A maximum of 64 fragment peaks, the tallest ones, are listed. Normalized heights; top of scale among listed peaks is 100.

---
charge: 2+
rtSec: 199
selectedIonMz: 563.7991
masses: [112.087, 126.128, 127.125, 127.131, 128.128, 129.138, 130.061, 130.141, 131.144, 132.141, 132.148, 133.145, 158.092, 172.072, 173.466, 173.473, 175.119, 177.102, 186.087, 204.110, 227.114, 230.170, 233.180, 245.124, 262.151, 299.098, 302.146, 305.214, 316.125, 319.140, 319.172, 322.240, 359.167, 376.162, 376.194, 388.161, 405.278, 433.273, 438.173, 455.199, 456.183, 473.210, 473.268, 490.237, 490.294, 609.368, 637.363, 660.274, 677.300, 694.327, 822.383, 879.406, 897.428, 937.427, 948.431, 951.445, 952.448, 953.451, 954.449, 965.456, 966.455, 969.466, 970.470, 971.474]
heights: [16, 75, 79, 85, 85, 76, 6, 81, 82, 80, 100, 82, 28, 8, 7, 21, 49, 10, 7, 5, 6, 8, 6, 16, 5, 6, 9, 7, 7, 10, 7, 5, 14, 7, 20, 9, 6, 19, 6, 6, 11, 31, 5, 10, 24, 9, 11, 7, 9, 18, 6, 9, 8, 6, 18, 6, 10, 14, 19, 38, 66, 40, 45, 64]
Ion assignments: 175.119 y_1 +R; 262.151 y_2 +S; 319.172 y_3 +G; 376.194 y_4 +G; 490.237 y_5 +N; 694.327 y_7 +GF; 433.273 b_1 +(itraq8)-Q; 490.294 b_2 +G; 637.363 b_3 +F; 158.092 y_1-NH3; 245.124 y_2-NH3; 302.146 y_3-NH3; 359.167 y_4-NH3; 473.210 y_5-NH3; 677.300 y_7-NH3; 473.268 b_2-NH3; 405.278 a_1; 609.368 a_3; 112.087 imm R-NH3; 305.214 cleaved tag
Suggested sequence: (itraq8)-QGFNGGSR
Assignment confidence: very strong
Other possibilities: none
PTMs: an iTRAQ 8-plex tag on the N-terminus
Elemental formula: C40[13C]7H75N16[15N]O15
Backbone bonds with an ion: 7 of 7
From protein: Uncharacterized protein YNL208W (YNL208W, P40159)
Residues: 191-198
Taxon: Saccharomyces cerevisiae
Measured neutral mass: 1125.584 Da
Residues whose order the peaks leave open: none

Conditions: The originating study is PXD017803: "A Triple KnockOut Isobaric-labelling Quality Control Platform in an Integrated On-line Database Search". Organism(s): Saccharomyces cerevisiae. Digestion enzyme: trypsin. Fragmentation | HCD.